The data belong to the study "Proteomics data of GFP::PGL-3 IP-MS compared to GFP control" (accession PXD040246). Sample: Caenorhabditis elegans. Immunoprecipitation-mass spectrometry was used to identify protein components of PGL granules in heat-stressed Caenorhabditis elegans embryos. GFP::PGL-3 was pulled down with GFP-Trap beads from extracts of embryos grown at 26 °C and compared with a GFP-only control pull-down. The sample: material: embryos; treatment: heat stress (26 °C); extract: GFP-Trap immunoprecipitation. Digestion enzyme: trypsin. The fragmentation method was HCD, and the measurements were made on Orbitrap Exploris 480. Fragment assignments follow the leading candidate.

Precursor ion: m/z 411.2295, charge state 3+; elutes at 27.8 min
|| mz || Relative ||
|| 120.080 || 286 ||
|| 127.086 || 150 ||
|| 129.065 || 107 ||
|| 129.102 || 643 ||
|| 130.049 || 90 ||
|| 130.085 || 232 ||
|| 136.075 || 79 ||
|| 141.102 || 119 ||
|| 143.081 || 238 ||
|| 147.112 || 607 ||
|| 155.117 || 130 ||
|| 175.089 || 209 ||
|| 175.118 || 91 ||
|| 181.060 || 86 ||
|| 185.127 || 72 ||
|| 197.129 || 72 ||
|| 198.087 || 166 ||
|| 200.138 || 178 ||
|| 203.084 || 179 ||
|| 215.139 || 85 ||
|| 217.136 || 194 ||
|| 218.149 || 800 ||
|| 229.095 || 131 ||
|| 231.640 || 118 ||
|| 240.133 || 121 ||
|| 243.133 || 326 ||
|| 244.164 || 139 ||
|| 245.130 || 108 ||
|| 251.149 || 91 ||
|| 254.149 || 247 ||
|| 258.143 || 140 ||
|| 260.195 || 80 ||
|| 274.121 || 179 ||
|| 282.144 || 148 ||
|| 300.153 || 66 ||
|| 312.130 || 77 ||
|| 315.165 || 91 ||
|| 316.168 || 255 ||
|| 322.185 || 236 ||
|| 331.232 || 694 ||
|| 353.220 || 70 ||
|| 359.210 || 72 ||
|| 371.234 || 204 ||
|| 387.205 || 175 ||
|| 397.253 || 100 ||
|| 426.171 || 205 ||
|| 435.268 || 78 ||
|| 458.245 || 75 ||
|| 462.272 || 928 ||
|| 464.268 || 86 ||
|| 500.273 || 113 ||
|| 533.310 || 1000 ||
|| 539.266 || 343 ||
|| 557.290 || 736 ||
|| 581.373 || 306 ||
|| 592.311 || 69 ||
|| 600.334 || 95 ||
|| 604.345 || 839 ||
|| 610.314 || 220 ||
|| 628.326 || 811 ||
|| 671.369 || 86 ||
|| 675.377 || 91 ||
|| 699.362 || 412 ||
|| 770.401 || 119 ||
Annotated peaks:
129.065 GA internal
129.102 y1-H2O
130.085 y1-NH3
143.081 AA internal
147.112 y1
175.089 AM-CO internal
185.127 LA internal
200.138 y2-H2O
203.084 AM internal
215.139 EL-CO internal
217.136 ML-CO internal
218.149 y2
231.640 y4 2+
240.133 b2-H2O
243.133 EL internal
245.130 ML internal
258.143 b2
274.121 AAM internal
282.144 LEG-H2O internal
300.153 LEG internal
316.168 AML internal
331.232 y3
353.220 b3-H2O
387.205 AAML internal
462.272 y4
500.273 b4
533.310 y5
557.290 b5
600.334 a6
604.345 y6
610.314 b6-H2O
628.326 b6
671.369 a7
675.377 y7
699.362 b7
770.401 b8
Match: KELEGAAAMLAK
Match probability: 99%
Molecular formula: C53H94N14O17S
Theoretical neutral mass: 1230.6642 Da
Precursor mass error: +2.0 ppm
Explained intensity: 75%
Cleavages seen: 9 of 11
Organism: Caenorhabditis elegans
Precursor neutral mass: 1230.667 Da
Residues whose order the peaks leave open: K1-E2, L3-E4